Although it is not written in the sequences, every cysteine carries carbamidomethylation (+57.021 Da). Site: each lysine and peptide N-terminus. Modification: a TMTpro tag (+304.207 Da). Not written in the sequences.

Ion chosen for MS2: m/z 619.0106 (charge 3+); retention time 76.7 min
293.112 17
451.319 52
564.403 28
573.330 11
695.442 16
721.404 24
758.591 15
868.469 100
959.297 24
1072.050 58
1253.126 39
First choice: TLDSFYEMLK
Certainty: almost certain, 99%
Modified residues: only the fixed ones
Chemical formula: C73[13C]14H137N13[15N]4O24S
Calculated monoisotopic mass: 1854.0094 Da
Error: +0.3 ppm
Bonds covered: 5 of 9
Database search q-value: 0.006
Protein: Inositol 1,4,5-trisphosphate receptor-interacting protein (ITPRIP, Q8IWB1)
Location: 516-525
Observed mass: 1854.010 Da
Peak annotations:
ion	m/z
b5	868.469
y1	451.319
y2	564.403
b4	721.404
int YE	293.112
y3	695.442

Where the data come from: Source organism: Homo sapiens. Recorded for this sample: run type: fraction series; extract: whole proteome (no phospho-enrichment); tmt channels: vehicle (DMSO) or ALK inhibitor (AL1), monoculture or coculture with fibroblasts, 4 replicates each; fraction: 21. Protein cleavage by trypsin. The instrument was Q Exactive.